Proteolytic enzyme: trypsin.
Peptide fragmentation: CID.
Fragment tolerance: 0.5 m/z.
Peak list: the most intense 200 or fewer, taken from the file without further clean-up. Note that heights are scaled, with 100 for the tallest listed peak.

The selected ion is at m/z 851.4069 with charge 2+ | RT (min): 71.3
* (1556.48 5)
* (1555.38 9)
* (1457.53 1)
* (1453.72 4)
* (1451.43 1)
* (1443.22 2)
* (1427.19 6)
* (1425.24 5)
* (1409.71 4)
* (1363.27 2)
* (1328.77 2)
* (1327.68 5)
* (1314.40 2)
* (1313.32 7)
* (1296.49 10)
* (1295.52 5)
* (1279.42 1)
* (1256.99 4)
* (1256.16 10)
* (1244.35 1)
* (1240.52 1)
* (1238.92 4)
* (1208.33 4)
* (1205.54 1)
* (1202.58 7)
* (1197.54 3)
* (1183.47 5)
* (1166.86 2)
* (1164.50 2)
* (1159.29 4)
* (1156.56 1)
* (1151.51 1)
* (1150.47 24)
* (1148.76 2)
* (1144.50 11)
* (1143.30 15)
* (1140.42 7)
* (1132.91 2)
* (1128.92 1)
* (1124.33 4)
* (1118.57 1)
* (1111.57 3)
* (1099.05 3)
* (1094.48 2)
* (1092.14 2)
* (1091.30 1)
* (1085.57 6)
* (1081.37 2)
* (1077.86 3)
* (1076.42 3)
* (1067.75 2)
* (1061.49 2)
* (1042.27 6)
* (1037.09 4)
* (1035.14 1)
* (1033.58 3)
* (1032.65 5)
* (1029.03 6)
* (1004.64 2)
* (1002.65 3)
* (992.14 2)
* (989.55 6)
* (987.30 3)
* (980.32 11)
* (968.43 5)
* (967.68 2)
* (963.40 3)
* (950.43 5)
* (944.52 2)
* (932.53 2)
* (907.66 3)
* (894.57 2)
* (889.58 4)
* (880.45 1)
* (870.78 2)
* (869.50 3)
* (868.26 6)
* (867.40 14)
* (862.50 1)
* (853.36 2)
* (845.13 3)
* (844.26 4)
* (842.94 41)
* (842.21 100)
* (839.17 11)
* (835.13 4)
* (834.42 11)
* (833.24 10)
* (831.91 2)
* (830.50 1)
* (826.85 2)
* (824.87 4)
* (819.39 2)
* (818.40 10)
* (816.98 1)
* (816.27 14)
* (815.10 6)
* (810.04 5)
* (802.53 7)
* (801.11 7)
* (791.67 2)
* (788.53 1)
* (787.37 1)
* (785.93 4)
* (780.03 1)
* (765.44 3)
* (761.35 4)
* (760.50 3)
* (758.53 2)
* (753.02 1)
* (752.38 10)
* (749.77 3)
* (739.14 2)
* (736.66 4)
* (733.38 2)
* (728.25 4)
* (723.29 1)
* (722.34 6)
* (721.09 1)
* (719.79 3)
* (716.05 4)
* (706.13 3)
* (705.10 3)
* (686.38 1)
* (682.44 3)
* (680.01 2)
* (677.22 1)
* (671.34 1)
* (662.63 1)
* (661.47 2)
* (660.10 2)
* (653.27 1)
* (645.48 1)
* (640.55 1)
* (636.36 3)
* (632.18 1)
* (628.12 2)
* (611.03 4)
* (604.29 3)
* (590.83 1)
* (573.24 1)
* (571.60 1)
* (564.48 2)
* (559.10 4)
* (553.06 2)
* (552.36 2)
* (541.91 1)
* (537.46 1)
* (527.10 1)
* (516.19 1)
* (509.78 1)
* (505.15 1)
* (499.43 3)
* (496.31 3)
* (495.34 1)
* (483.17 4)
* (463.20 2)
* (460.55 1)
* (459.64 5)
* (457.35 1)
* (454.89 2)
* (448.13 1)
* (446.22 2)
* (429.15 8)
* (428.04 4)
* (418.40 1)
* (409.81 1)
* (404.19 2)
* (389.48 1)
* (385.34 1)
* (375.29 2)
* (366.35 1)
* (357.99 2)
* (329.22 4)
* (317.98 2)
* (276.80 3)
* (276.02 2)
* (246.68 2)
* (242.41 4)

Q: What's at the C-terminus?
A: Lysine, written K.

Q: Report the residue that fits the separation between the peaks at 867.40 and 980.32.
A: The interval measures 112.92 and matches leucine or isoleucine (L/I), residue mass 113.08.

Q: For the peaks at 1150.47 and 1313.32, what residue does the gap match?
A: Subtraction gives 162.85, which matches the residue mass of tyrosine (Y) (163.06).

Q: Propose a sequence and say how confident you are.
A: QDMALYLDEAYLEK
Confidence in the match: very strong, 99%
Alternative assignments: n/a

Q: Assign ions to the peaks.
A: y2+ (276.02), y6+ (752.38), y7+ (867.40), y8+ (980.32), y9+ (1143.30), y10+ (1256.16), b5+ (559.10), b7+ (835.13), b10+ (1150.47), b11+ (1313.32), b13+ (1555.38), b3-NH3+ (357.99), b4-H2O+ (428.04), b6-NH3+ (705.10), b11-NH3+ (1296.49), precursor-H2O++ (842.21), y7+ M+1 (868.26), y9+ M+1 (1144.50), b10+ M+1 (1151.51), y10+ M+1 (1256.99), b11+ M+1 (1314.40)

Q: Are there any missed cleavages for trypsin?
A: None.

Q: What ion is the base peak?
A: m/z 842.21 is precursor-H2O++: the whole peptide after loss of water.

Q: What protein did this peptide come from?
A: Leucyl aminopeptidase (Aminopeptidase T) (SAMN02745229_00281, A0A1M5QEV9, Butyrivibrio fibrisolvens), residues 291 to 304.

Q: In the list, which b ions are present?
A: b5, b7, b10, b11 and b13.